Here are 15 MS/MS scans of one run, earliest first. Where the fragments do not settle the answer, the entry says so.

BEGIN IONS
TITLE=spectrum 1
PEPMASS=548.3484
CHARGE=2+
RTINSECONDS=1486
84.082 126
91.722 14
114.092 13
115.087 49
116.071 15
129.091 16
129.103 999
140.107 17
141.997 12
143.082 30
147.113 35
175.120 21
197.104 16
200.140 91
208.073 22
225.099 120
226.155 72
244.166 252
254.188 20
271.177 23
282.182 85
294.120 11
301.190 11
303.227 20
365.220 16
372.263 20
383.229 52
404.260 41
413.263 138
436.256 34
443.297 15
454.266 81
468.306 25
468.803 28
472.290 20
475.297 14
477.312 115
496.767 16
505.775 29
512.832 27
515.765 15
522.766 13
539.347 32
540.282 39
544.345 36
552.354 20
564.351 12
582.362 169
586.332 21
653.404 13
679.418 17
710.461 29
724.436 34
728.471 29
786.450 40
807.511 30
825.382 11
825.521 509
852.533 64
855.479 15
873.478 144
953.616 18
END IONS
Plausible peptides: {"AAKPK[Propionyl]TAKPK": "strong"}
Modified residues: propionylation on K5 | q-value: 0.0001 | Protein's organism: Homo sapiens | Order not fixed by the main ion series: none
Fragment assignments: {"147.113": "y1", "244.166": "y2", "372.263": "y3", "443.297": "y4", "544.345": "y5", "728.471": "y6", "825.521": "y7", "413.263": "y7++", "953.616": "y8", "477.312": "y8++", "512.832": "y9++", "143.082": "b2", "271.177": "b3", "552.354": "b5", "653.404": "b6", "724.436": "b7", "852.533": "b8", "475.297": "b9++", "129.103": "y1-H2O", "226.155": "y2-H2O", "710.461": "y6-H2O", "807.511": "y7-H2O", "404.260": "y7-H2O++", "468.306": "y8-H2O++", "468.803": "y8-NH3++", "115.087": "a2", "539.347": "parent-H2O++", "301.190": "TAK internal", "365.220": "PK[Propionyl]T-H2O internal", "383.229": "PK[Propionyl]T internal", "454.266": "PK[Propionyl]TA internal", "582.362": "PK[Propionyl]TAK internal", "679.418": "PK[Propionyl]TAKP internal", "84.082": "immonium K-NH3"}

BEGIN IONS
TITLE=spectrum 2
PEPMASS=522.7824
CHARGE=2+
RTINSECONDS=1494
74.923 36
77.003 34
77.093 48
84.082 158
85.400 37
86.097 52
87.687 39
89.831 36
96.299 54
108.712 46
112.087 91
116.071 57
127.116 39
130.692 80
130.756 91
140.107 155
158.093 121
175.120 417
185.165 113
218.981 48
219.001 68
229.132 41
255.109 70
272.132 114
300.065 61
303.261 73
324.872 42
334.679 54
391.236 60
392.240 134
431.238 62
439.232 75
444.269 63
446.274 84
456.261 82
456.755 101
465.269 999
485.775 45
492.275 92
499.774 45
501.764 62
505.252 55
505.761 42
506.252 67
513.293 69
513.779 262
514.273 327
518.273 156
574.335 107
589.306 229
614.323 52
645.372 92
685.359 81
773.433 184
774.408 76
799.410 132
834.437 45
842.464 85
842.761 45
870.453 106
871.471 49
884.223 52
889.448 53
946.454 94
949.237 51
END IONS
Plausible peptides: {"DRK[Propionyl]ASANAR": "strong"}
Modified residues: propionylation on K3 | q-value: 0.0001 | Protein's organism: Homo sapiens | Order not fixed by the main ion series: none
Fragment assignments: {"175.120": "y1", "431.238": "y4", "518.273": "y5", "589.306": "y6", "773.433": "y7", "465.269": "y8++", "272.132": "b2", "456.261": "b3", "614.323": "b5", "685.359": "b6", "799.410": "b7", "870.453": "b8", "158.093": "y1-NH3", "229.132": "y2-NH3", "456.755": "y8-NH3++", "255.109": "b2-NH3", "439.232": "b3-NH3", "334.679": "b6-NH3++", "513.779": "parent-H2O++", "514.273": "parent-NH3++", "112.087": "immonium R-NH3"}

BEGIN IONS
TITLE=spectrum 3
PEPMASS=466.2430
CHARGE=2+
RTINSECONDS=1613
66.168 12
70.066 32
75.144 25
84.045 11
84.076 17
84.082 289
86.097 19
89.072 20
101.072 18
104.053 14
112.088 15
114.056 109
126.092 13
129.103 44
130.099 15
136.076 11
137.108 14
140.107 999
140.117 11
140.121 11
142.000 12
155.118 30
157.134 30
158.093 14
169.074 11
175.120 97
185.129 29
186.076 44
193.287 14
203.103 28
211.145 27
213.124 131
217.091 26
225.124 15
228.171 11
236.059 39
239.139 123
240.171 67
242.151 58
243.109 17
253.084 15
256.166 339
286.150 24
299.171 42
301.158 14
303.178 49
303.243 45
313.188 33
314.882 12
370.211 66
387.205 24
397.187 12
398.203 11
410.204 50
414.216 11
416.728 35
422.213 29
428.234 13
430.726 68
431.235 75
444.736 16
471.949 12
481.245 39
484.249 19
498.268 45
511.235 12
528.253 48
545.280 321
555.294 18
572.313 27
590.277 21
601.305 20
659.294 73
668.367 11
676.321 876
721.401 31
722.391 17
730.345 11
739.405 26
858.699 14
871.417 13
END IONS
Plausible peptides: {"AK[Propionyl]MNQQR": "strong"}
Modified residues: propionylation on K2 | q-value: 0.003 | Order not fixed by the main ion series: none
Fragment assignments: {"175.120": "y1", "303.178": "y2", "431.235": "y3", "545.280": "y4", "676.321": "y5", "430.726": "y6++", "256.166": "b2", "387.205": "b3", "158.093": "y1-NH3", "286.150": "y2-NH3", "528.253": "y4-NH3", "659.294": "y5-NH3", "422.213": "y6-NH3++", "239.139": "b2-NH3", "228.171": "a2", "243.109": "NQ internal", "84.045": "immonium Q-NH3", "101.072": "immonium Q", "104.053": "immonium M", "112.088": "immonium R-NH3"}

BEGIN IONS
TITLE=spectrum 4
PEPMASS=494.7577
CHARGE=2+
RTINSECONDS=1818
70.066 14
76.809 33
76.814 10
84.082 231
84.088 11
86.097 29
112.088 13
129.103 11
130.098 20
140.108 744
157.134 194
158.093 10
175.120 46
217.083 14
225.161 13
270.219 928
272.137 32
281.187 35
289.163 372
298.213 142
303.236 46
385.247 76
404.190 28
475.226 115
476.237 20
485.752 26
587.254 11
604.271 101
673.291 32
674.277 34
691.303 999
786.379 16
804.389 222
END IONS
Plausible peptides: {"K[Propionyl]LSEADNR": "moderate", "[Propionyl]-KLSEADNR": "very weak"}
Protein's organism: Homo sapiens
Fragment assignments (best match): {"175.120": "y1", "289.163": "y2", "404.190": "y3", "475.226": "y4", "604.271": "y5", "691.303": "y6", "804.389": "y7", "298.213": "b2", "385.247": "b3", "158.093": "y1-NH3", "272.137": "y2-NH3", "673.291": "y6-H2O", "674.277": "y6-NH3", "786.379": "y7-H2O", "281.187": "b2-NH3", "157.134": "a1", "270.219": "a2", "485.752": "parent-H2O++", "217.083": "SE internal", "86.097": "immonium L/I", "112.088": "immonium R-NH3"}

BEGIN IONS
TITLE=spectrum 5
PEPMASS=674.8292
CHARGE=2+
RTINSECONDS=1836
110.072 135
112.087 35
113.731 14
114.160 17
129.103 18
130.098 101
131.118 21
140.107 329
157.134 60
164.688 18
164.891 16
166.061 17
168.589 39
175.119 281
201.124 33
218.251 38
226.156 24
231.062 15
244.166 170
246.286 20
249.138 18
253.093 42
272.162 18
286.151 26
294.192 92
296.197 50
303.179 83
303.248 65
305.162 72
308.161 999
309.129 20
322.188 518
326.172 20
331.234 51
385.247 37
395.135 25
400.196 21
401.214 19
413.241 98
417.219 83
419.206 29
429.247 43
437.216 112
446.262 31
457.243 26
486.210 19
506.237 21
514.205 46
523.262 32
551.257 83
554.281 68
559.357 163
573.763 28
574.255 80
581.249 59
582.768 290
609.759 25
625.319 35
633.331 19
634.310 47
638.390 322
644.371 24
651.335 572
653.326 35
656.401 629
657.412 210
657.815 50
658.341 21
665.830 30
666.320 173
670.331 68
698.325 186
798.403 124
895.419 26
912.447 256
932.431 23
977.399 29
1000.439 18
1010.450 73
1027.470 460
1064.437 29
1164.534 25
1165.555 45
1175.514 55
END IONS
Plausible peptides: {"K[Propionyl]HDNFPHNQR": "moderate", "[Propionyl]-KHDNFPHNQR": "very weak"}
Protein's organism: Homo sapiens
Fragment assignments (best match): {"175.119": "y1", "303.179": "y2", "417.219": "y3", "554.281": "y4", "651.335": "y5", "326.172": "y5++", "798.403": "y6", "912.447": "y7", "1027.470": "y8", "1164.534": "y9", "582.768": "y9++", "322.188": "b2", "437.216": "b3", "551.257": "b4", "698.325": "b5", "932.431": "b7", "286.151": "y2-NH3", "400.196": "y3-NH3", "634.310": "y5-NH3", "895.419": "y7-NH3", "1010.450": "y8-NH3", "573.763": "y9-H2O++", "574.255": "y9-NH3++", "305.162": "b2-NH3", "419.206": "b3-H2O", "157.134": "a1", "294.192": "a2", "523.262": "a4", "670.331": "a5", "665.830": "parent-H2O++", "666.320": "parent-NH3++", "253.093": "HD internal", "514.205": "HDNF internal", "110.072": "immonium H", "112.087": "immonium R-NH3"}

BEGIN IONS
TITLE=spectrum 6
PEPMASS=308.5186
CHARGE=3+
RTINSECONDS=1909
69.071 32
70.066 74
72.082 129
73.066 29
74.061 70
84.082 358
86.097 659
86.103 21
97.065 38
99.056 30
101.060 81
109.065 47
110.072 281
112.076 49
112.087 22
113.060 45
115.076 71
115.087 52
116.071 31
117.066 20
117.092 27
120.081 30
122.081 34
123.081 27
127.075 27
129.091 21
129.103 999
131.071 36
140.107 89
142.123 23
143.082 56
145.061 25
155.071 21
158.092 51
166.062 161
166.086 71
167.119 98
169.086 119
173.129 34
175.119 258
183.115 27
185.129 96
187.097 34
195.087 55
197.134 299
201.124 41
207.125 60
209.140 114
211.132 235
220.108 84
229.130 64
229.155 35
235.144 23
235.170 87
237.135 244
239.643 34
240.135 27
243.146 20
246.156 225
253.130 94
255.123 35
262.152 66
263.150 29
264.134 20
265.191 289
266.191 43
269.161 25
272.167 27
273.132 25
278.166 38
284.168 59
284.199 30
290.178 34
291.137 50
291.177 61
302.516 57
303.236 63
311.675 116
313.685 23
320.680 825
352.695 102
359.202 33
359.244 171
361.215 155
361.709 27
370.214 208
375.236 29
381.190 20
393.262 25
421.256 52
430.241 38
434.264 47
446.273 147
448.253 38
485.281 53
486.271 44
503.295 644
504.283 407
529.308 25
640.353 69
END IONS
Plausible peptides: {"[Propionyl]-KVHGSLAR": "moderate", "K[Propionyl]VHGSLAR": "very weak"}
Protein's organism: Homo sapiens
Fragment assignments (best match): {"175.119": "y1", "246.156": "y2", "359.244": "y3", "446.273": "y4", "503.295": "y5", "640.353": "y6", "320.680": "y6++", "370.214": "y7++", "185.129": "b1", "284.199": "b2", "421.256": "b3", "211.132": "b3++", "239.643": "b4++", "158.092": "y1-NH3", "229.130": "y2-NH3", "485.281": "y5-H2O", "486.271": "y5-NH3", "243.146": "y5-H2O++", "311.675": "y6-H2O++", "393.262": "a3", "302.516": "parent-H2O+++", "117.066": "GS-CO internal", "145.061": "GS internal", "173.129": "SL-CO internal", "183.115": "SL-H2O internal", "195.087": "HG internal", "201.124": "SL internal", "209.140": "VH-CO internal", "237.135": "VH internal", "381.190": "VHGS internal", "72.082": "immonium V", "84.082": "immonium K-NH3", "86.097": "immonium L/I", "110.072": "immonium H", "112.087": "immonium R-NH3"}

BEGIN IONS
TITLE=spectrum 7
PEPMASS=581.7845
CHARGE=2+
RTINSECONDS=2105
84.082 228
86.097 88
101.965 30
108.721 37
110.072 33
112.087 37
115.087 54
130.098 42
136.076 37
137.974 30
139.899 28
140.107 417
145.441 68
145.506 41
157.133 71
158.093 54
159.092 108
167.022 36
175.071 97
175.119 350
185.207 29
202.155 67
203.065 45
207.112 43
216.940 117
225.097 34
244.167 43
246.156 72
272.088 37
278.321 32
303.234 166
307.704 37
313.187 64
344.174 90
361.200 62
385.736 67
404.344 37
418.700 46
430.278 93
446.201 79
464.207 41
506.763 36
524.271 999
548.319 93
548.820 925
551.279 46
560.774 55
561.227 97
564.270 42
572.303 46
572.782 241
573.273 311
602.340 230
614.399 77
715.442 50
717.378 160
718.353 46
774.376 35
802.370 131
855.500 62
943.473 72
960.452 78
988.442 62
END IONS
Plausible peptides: {"DSSRDGK[Propionyl]WR": "strong"}
Modified residues: propionylation on K7 | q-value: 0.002 | Protein's organism: Homo sapiens | Order not fixed by the main ion series: S3-R4, G6-K7
Fragment assignments: {"175.119": "y1", "361.200": "y2", "602.340": "y4", "717.378": "y5", "524.271": "y8++", "203.065": "b2", "446.201": "b4", "561.227": "b5", "802.370": "b7", "988.442": "b8", "158.093": "y1-NH3", "344.174": "y2-NH3", "943.473": "y7-NH3", "272.088": "b3-H2O", "175.071": "a2", "774.376": "a7", "960.452": "a8", "572.782": "parent-H2O++", "573.273": "parent-NH3++", "112.087": "immonium R-NH3", "159.092": "immonium W"}

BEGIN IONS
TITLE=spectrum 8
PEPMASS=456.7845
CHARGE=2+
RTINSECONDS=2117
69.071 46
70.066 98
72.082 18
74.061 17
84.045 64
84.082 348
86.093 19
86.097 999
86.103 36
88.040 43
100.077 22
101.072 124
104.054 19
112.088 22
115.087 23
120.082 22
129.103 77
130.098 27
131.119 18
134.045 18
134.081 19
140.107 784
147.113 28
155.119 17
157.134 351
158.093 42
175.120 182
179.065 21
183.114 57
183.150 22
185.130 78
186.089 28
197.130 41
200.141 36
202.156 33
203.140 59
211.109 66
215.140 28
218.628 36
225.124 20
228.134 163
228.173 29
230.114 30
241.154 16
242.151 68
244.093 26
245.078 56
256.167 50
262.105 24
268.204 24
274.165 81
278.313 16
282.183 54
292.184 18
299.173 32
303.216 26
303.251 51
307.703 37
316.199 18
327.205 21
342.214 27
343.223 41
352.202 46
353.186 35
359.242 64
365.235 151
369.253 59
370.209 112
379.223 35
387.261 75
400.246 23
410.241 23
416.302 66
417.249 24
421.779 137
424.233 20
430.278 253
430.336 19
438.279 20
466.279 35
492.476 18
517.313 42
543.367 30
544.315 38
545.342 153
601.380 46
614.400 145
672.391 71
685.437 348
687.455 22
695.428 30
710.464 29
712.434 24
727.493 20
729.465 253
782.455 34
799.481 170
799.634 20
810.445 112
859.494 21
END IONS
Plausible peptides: {"INAK[Propionyl]AK[Propionyl]R": "strong"}
Modified residues: propionylation on K4 and propionylation on K6 | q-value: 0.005 | Protein's organism: Homo sapiens | Order not fixed by the main ion series: none
Fragment assignments: {"175.120": "y1", "359.242": "y2", "430.278": "y3", "614.400": "y4", "307.703": "y4++", "685.437": "y5", "343.223": "y5++", "799.481": "y6", "400.246": "y6++", "228.134": "b2", "299.173": "b3", "242.151": "b4++", "158.093": "y1-NH3", "342.214": "y2-NH3", "782.455": "y6-NH3", "211.109": "b2-NH3", "200.141": "a2", "327.205": "AK[Propionyl]A internal", "370.209": "NAK[Propionyl] internal", "86.097": "immonium L/I", "112.088": "immonium R-NH3"}

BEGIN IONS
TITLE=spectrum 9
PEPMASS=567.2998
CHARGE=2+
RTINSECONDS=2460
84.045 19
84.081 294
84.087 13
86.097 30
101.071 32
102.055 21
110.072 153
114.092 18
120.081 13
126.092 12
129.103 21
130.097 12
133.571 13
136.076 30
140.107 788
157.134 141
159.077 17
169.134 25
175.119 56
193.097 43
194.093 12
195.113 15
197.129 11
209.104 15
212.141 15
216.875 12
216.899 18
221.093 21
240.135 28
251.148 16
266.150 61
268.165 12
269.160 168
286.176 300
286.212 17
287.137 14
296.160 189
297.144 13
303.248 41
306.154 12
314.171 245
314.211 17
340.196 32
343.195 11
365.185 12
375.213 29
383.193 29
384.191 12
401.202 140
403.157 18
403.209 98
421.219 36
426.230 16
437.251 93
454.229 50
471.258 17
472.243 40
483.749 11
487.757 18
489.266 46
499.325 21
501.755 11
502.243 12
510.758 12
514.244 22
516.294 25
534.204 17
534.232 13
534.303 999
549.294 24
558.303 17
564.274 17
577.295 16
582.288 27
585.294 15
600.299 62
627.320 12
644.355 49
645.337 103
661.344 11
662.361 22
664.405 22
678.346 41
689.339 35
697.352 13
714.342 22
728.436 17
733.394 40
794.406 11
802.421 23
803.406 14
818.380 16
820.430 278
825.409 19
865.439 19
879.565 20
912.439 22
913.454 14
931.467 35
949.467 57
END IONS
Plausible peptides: {"[Propionyl]-KESAQPPAHL": "weak", "K[Propionyl]ESAQPPAHL": "weak"}
Protein's organism: Homo sapiens
Fragment assignments (best match): {"269.160": "y2", "340.196": "y3", "437.251": "y4", "534.303": "y5", "662.361": "y6", "733.394": "y7", "820.430": "y8", "949.467": "y9", "314.171": "b2", "401.202": "b3", "472.243": "b4", "600.299": "b5", "697.352": "b6", "794.406": "b7", "865.439": "b8", "501.755": "b9++", "114.092": "y1-H2O", "251.148": "y2-H2O", "645.337": "y6-NH3", "802.421": "y8-H2O", "803.406": "y8-NH3", "931.467": "y9-H2O", "296.160": "b2-H2O", "297.144": "b2-NH3", "383.193": "b3-H2O", "454.229": "b4-H2O", "582.288": "b5-H2O", "157.134": "a1", "286.176": "a2", "558.303": "parent-H2O++", "159.077": "SA internal", "195.113": "PP internal", "209.104": "AH internal", "266.150": "PPA internal", "287.137": "SAQ internal", "306.154": "PAH internal", "403.209": "PPAH internal", "84.045": "immonium E-H2O", "84.081": "immonium K-NH3", "86.097": "immonium L/I", "101.071": "immonium Q", "102.055": "immonium E", "110.072": "immonium H"}

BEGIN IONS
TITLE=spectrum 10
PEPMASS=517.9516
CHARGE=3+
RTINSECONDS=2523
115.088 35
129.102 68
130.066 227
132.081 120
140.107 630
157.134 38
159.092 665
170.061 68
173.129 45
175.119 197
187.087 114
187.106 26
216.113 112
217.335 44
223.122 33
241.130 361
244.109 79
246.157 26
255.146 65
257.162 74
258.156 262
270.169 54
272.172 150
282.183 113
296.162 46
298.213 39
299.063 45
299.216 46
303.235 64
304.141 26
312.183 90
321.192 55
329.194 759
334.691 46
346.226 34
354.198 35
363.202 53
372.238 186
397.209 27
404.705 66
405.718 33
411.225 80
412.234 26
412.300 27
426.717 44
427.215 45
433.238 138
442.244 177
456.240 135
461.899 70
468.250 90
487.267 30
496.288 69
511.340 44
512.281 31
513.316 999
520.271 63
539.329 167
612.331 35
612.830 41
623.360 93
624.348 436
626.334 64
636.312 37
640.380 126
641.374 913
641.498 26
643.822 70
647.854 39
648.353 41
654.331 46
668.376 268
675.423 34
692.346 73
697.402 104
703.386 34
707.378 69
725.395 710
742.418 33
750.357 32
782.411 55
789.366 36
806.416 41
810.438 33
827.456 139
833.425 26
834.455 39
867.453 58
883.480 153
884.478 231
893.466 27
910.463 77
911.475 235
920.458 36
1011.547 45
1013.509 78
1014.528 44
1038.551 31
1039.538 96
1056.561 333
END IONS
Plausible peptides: {"TRPK[Propionyl]EGWQK[Propionyl]GPR": "strong"}
Modified residues: propionylation on K4 and propionylation on K9 | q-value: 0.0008 | Protein's organism: Homo sapiens | Order not fixed by the main ion series: T1-R2, P3-K4
Fragment assignments: {"175.119": "y1", "272.172": "y2", "329.194": "y3", "513.316": "y4", "257.162": "y4++", "641.374": "y5", "321.192": "y5++", "827.456": "y6", "884.478": "y7", "1013.509": "y8", "647.854": "y10++", "258.156": "b2", "539.329": "b4", "270.169": "b4++", "668.376": "b5", "334.691": "b5++", "725.395": "b6", "363.202": "b6++", "911.475": "b7", "456.240": "b7++", "1039.538": "b8", "520.271": "b8++", "612.331": "b9++", "255.146": "y2-NH3", "496.288": "y4-NH3", "624.348": "y5-NH3", "405.718": "y6-NH3++", "867.453": "y7-NH3", "241.130": "b2-NH3", "707.378": "b6-H2O", "354.198": "b6-H2O++", "893.466": "b7-H2O", "511.340": "a4", "640.380": "a5", "697.402": "a6", "883.480": "a7", "512.281": "parent-NH3+++", "216.113": "GW-CO internal", "244.109": "GW internal", "282.183": "PK[Propionyl] internal", "411.225": "PK[Propionyl]E internal", "159.092": "immonium W", "612.830": "b9++ isotope", "648.353": "y10++ isotope"}

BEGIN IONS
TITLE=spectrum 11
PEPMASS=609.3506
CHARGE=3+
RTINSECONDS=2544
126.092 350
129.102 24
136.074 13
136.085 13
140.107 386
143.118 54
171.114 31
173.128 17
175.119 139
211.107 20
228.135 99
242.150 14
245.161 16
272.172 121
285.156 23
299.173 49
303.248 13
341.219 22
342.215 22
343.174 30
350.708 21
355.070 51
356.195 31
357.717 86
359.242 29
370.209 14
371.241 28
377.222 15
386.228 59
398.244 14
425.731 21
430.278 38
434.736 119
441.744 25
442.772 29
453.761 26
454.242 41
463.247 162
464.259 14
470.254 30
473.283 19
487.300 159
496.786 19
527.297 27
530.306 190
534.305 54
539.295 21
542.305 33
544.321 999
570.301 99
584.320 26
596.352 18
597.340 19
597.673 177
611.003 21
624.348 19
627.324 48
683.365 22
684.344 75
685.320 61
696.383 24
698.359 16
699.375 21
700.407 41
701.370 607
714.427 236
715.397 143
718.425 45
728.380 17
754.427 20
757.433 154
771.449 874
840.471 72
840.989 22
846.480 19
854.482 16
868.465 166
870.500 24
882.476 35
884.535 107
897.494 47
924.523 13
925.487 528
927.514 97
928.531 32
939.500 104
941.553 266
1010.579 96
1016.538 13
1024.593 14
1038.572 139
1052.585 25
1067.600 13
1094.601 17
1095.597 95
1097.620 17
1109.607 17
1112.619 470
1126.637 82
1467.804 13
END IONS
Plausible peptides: unidentified

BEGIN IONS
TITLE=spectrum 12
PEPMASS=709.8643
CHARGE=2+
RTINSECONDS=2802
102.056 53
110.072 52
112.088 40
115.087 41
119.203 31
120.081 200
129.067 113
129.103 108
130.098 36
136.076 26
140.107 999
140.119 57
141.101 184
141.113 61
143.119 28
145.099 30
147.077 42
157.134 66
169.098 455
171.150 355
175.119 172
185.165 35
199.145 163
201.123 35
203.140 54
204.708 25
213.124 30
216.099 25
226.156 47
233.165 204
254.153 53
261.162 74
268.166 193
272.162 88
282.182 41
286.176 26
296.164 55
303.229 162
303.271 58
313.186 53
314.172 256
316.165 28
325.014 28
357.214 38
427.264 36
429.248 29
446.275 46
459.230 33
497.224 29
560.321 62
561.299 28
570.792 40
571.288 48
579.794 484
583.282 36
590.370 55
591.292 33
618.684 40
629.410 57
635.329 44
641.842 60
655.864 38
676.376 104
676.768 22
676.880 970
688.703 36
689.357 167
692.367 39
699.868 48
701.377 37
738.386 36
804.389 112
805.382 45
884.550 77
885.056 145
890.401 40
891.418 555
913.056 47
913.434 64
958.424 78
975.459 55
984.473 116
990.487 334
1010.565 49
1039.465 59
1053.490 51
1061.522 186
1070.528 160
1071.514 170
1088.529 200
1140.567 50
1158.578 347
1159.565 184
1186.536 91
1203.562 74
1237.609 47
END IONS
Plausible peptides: {"FLPAVSDENSK[Propionyl]R": "strong"}
Modified residues: propionylation on K11 | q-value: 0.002 | Protein's organism: Homo sapiens | Order not fixed by the main ion series: F1-L2, S10-K11
Fragment assignments: {"175.119": "y1", "446.275": "y3", "560.321": "y4", "689.357": "y5", "804.389": "y6", "891.418": "y7", "990.487": "y8", "1061.522": "y9", "1158.578": "y10", "579.794": "y10++", "261.162": "b2", "429.248": "b4", "1140.567": "y10-H2O", "570.792": "y10-H2O++", "571.288": "y10-NH3++", "233.165": "a2", "268.166": "PAV internal", "282.182": "LPA internal", "102.056": "immonium E", "112.088": "immonium R-NH3", "120.081": "immonium F"}

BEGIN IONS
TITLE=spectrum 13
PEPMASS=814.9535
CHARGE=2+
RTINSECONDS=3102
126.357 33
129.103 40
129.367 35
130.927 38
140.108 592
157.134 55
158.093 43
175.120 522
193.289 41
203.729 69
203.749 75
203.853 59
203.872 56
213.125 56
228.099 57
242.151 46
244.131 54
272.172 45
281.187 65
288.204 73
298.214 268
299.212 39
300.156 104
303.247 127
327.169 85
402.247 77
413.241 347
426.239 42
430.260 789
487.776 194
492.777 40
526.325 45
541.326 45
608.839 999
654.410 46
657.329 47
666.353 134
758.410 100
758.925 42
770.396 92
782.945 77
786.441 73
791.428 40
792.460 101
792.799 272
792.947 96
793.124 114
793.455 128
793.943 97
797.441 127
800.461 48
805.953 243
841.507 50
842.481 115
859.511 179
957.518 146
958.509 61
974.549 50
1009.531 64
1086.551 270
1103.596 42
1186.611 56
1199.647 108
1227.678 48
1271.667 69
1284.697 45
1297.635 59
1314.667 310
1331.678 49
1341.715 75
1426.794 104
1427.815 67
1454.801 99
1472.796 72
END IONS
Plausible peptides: {"LK[Propionyl]DLEDSTLRNIR": "strong"}
Modified residues: propionylation on K2 | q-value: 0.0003 | Protein's organism: Homo sapiens | Order not fixed by the main ion series: S7-R10
Fragment assignments: {"175.120": "y1", "288.204": "y2", "402.247": "y3", "859.511": "y7", "430.260": "y7++", "974.549": "y8", "487.776": "y8++", "1103.596": "y9", "608.839": "y10++", "666.353": "y11++", "758.410": "y12++", "298.214": "b2", "413.241": "b3", "526.325": "b4", "770.396": "b6", "1227.678": "b10", "1341.715": "b11", "1454.801": "b12", "158.093": "y1-NH3", "541.326": "y4-NH3", "654.410": "y5-NH3", "841.507": "y7-H2O", "842.481": "y7-NH3", "957.518": "y8-NH3", "1086.551": "y9-NH3", "1199.647": "y10-NH3", "1314.667": "y11-NH3", "281.187": "b2-NH3", "1426.794": "a12", "805.953": "parent-H2O++", "300.156": "K[Propionyl]D internal"}

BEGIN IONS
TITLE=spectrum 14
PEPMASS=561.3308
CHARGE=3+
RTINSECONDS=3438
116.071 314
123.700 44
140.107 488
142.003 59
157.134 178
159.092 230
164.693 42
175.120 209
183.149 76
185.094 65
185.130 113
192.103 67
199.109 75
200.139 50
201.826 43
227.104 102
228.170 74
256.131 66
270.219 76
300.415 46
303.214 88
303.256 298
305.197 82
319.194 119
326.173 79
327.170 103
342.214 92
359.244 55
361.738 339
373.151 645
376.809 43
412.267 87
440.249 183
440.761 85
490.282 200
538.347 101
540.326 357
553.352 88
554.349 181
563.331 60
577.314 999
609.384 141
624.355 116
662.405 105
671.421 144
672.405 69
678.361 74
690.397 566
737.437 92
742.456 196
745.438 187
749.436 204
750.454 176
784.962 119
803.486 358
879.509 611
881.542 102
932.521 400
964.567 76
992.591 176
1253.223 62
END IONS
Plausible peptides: {"LAARQPIELLSMK[Propionyl]R": "strong"}
Modified residues: propionylation on K13 | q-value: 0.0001 | Protein's organism: Homo sapiens | Order not fixed by the main ion series: A3-R4
Fragment assignments: {"175.120": "y1", "359.244": "y2", "490.282": "y3", "577.314": "y4", "690.397": "y5", "803.486": "y6", "932.521": "y7", "749.436": "y12++", "784.962": "y13++", "185.130": "b2", "412.267": "b4", "540.326": "b5", "319.194": "b6++", "750.454": "b7", "879.509": "b8", "992.591": "b9", "342.214": "y2-NH3", "563.331": "y9-NH3++", "745.438": "b13-H2O++", "157.134": "a2", "228.170": "a3"}

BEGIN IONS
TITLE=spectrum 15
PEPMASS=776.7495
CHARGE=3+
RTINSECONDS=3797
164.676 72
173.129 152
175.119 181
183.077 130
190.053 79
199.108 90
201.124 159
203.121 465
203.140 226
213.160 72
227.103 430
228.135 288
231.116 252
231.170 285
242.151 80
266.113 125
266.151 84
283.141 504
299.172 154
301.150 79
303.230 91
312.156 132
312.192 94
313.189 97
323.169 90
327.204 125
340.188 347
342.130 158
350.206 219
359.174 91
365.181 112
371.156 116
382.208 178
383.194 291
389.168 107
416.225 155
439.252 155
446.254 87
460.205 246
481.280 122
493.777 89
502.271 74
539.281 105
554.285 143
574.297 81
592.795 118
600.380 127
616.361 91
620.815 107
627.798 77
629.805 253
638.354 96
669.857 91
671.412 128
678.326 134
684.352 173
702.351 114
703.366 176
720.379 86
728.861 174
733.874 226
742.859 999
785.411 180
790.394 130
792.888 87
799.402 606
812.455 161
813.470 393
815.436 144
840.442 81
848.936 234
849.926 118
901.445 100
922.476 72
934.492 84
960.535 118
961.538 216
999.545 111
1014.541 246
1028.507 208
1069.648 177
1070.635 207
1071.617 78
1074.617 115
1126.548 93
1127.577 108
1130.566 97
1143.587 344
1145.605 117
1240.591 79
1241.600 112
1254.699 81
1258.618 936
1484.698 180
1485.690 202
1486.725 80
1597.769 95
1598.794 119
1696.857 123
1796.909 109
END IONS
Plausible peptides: {"MVQSK[Propionyl]RDIEDPEIVVQATVL at M+2": "strong"}
Modified residues: propionylation on K5 | Protein's organism: Homo sapiens | Order not fixed by the main ion series: M1-V2, S4-D7, V15-T18, V19-L20
Fragment assignments: {"231.170": "y2", "231.116": "b2", "359.174": "b3", "901.445": "b7", "1014.541": "b8", "1143.587": "b9", "1258.618": "b10", "629.805": "b10++", "678.326": "b11++", "1484.698": "b12", "742.859": "b12++", "1597.769": "b13", "799.402": "b13++", "1696.857": "b14", "848.936": "b14++", "213.160": "y2-H2O", "840.442": "y15-NH3++", "1126.548": "b9-NH3", "1240.591": "b10-H2O", "1241.600": "b10-NH3", "620.815": "b10-H2O++", "790.394": "b13-H2O++", "203.121": "a2", "283.141": "QAT-H2O internal", "299.172": "VQA internal", "301.150": "QAT internal", "327.204": "VVQ internal", "340.188": "PEI internal", "342.130": "EDP internal", "439.252": "PEIV internal", "1485.690": "b12 isotope"}

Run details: The sample was taken from Homo sapiens. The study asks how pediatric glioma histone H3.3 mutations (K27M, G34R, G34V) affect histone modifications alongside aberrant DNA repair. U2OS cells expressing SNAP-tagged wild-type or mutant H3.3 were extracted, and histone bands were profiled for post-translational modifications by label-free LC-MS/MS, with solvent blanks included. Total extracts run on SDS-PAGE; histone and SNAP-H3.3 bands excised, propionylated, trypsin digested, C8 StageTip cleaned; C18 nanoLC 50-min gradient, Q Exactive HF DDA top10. The sample: strain: U2OS; material: cells (histone gel bands from total extract). Proteins were subjected to digestion with trypsin. Tandem mass spectra were obtained on Q Exactive HF by means of HCD fragmentation.